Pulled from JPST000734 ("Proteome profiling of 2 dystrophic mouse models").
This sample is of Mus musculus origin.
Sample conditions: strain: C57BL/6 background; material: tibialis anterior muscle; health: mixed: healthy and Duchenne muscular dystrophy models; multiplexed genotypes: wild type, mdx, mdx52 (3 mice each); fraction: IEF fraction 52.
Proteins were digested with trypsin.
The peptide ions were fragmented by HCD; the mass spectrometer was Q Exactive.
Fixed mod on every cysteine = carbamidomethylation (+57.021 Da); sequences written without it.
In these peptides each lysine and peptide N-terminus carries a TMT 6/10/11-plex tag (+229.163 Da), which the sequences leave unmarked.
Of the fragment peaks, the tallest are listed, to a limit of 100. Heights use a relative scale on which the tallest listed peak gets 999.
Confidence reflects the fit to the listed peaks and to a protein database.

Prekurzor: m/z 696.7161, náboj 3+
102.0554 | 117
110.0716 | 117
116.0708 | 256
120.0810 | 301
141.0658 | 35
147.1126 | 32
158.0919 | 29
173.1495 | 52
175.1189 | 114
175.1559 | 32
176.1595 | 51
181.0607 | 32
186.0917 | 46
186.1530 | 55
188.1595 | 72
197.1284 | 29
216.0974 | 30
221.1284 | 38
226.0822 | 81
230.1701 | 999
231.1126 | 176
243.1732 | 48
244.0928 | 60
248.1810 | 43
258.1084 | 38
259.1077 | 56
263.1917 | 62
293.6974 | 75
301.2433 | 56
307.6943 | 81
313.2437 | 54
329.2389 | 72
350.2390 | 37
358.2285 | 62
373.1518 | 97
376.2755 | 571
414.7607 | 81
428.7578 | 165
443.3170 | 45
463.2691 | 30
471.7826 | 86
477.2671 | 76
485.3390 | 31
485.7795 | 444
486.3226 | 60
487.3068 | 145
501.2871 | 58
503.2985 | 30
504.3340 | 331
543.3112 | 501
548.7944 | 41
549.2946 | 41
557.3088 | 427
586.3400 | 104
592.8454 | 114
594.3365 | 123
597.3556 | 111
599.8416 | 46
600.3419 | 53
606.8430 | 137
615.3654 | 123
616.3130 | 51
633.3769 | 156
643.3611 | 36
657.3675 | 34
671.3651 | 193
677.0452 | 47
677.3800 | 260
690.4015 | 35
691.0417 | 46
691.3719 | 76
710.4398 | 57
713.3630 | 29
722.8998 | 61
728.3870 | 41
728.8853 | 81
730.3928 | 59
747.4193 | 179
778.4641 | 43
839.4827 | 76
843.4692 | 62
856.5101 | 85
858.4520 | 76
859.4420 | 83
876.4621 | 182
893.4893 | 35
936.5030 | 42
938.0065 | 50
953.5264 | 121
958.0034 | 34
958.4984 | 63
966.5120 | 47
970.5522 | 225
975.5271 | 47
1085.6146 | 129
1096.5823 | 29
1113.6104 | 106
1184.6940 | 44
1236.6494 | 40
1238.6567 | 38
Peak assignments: E immonium = 102.06, internal EN-CO = 216.10, internal EN-H2O = 226.08, tag ion = 230.17, b2++ = 243.17, internal EN = 244.09, internal NE[Methyl] = 258.11, a1 = 301.24, b3++ = 307.69, b1 = 329.24, y1 = 376.28, b5++ = 428.76, b6-NH3++ = 477.27, b2 = 485.34, b6++ = 485.78, y2-H2O = 486.32, y2-NH3 = 487.31, y2 = 504.33, b7-NH3++ = 548.79, b7-NH3++ 13C = 549.29, b7++ = 557.31, b3-NH3 = 597.36, b8++ = 606.84, y3-H2O = 615.37, y3 = 633.38, b9++ = 671.37, prec-NH3+++ = 691.04, prec-NH3+++ 13C = 691.37, b4-NH3 = 710.44, b10++ = 728.39, y4-NH3 = 730.39, y4 = 747.42, b5-NH3 = 839.48, b5 = 856.51, y5-H2O = 858.45, y5-NH3 = 859.44, y5 = 876.46, b6-NH3 = 953.53, y6-NH3 = 958.50, b6 = 970.55, y6 = 975.53, a7 = 1085.61, b7-NH3 = 1096.58, b7 = 1113.61
Possible identities:
#1 VRELENE[Methyl]VENEQK | highly likely
Modifications: methylation on E7
Chemical formula: C83[13C]8H152N22[15N]2O31
Mass error: +0.0 ppm
Share of listed intensity explained: 60%
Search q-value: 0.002
Species: Mus musculus
Observed mass: 2087.126 Da
Order not shown by the fragments: L4-E5